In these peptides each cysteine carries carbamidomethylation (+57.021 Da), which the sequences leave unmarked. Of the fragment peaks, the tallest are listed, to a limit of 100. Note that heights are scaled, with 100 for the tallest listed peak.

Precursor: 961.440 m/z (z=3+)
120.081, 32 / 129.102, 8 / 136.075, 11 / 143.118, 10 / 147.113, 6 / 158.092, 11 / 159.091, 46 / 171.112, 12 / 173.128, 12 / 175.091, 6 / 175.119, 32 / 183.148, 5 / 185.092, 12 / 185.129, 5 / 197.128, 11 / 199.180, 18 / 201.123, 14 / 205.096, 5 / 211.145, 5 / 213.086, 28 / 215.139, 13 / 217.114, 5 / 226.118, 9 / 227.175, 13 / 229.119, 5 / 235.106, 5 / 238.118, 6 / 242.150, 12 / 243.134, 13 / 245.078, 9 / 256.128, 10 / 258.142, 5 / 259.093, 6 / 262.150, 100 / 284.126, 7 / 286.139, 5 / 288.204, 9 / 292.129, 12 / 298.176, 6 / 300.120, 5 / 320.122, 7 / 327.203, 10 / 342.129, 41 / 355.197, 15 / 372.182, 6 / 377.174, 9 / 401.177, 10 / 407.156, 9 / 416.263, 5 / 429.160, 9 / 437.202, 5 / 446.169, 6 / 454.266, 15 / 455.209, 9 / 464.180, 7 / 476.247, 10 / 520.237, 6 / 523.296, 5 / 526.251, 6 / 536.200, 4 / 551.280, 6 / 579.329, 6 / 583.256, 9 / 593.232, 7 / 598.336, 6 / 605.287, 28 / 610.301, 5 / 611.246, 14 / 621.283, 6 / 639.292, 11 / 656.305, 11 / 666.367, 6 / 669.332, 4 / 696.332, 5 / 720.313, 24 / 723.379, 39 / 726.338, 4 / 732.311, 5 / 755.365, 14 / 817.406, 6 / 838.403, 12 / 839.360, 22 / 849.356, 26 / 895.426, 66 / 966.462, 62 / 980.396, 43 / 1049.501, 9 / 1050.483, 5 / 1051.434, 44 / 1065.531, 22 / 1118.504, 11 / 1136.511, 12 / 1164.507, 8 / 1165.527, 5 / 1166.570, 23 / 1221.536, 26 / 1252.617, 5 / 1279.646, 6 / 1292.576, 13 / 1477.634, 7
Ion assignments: imm(F) = 120.081, y1-NH3 = 158.092, y1 = 175.119, LAG internal = 242.150, y2 = 262.150, a3 = 292.129, PLS internal = 298.176, SPD internal = 300.120, b3 = 320.122, PDE internal = 342.129, y3 = 377.174, b4 = 407.156, SPDE internal = 429.160, b5-H2O = 446.169, PDEL internal = 455.209, b5 = 464.180, y4 = 476.247, PDELA internal = 526.251, b6-H2O = 593.232, y5 = 605.287, b6 = 611.246, y6 = 720.313, b8 = 839.360, y7 = 849.356, y8 = 980.396, b10 = 1049.501, y9 = 1051.434, b11-H2O = 1118.504, b11 = 1136.511, y10 = 1164.507, y11 = 1221.536, y12 = 1292.576, b14 = 1477.634
Suggested sequence: N(deam)GFSGFIDPLSPDELAGLAMEDEVDSR
Reliability: very high, 98%
PTMs: deamidation on N1; Matched intensity: 45%; Backbone bonds with an ion: 20 of 26; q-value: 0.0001; Protein's organism: Proteus mirabilis; Precursor neutral mass: 2881.298 Da; Residues whose order the peaks leave open: N1-F3, I7-D8, P9-L10, P12-E14

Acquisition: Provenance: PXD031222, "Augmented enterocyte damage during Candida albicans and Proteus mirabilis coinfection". The study's record names Candida albicans and Proteus mirabilis HI4320. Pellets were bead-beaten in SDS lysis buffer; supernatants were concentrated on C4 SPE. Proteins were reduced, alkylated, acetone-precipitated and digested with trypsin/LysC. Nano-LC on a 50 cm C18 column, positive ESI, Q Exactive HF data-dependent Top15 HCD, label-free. The sample: strain: HI4320; medium: KBM cell culture medium; treatment: none (unconditioned medium); time: 5 h. Proteolytic enzyme: trypsin. Instrument of acquisition: Q Exactive HF.